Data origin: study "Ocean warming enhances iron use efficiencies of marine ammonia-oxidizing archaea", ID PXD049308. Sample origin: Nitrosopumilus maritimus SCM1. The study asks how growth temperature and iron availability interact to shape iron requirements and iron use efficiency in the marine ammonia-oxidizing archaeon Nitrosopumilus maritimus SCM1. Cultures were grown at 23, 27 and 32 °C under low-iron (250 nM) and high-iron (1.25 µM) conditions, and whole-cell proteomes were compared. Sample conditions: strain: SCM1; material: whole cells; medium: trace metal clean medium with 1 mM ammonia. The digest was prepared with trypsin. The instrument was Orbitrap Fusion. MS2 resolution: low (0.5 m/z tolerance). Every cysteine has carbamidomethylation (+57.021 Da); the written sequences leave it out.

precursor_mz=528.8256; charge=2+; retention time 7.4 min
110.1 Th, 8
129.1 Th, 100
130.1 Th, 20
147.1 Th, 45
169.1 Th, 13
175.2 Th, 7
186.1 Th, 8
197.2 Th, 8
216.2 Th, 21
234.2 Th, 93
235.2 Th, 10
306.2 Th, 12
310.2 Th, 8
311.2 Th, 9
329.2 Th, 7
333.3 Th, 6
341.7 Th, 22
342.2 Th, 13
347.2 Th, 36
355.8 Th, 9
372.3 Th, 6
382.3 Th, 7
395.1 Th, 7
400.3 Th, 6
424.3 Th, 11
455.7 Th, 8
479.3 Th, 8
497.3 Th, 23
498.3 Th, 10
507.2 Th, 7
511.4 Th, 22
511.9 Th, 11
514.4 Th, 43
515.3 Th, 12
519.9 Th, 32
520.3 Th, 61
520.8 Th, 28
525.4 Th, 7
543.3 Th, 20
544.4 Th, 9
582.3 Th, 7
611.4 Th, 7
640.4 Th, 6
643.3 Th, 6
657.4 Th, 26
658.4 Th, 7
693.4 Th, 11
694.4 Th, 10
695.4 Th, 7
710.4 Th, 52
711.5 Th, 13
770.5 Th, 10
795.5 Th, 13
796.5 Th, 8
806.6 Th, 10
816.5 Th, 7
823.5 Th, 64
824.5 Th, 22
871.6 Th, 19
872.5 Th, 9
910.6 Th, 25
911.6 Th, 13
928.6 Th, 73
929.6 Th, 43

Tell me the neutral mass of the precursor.
Subtract 1.00728 from the m/z and multiply the result by 2: 1055.637 Da.

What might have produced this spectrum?
KGTINPVISK
ID confidence: 99%

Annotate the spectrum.
129.1,y1-H2O
147.1,y1
169.1,b2-NH3
186.1,b2
216.2,y2-H2O
234.2,y2
306.2,b6(2+)
347.2,y3
355.8,b7(2+)
372.3,a4
382.3,b4-H2O
400.3,b4
497.3,b5-NH3
498.3,b5-NH3 M+1
514.4,b5
515.3,b5 M+1
519.9,precursor-H2O(2+)
525.4,y5-H2O
543.3,y5
544.4,y5 M+1
611.4,b6
640.4,y6-NH3
657.4,y6
658.4,y6 M+1
693.4,b7-NH3
710.4,b7
711.5,b7 M+1
770.5,y7
795.5,a8
806.6,b8-NH3
823.5,b8
824.5,b8 M+1
871.6,y8
872.5,y8 M+1
910.6,b9
911.6,b9 M+1
928.6,y9
929.6,y9 M+1

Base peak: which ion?
The m/z 129.1 peak is y1-H2O, meaning the last residue (K), charge 1+ after loss of water.

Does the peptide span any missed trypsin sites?
It contains 1, located after K1.

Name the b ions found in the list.
b2, b4, b5, b6, b7, b8 and b9.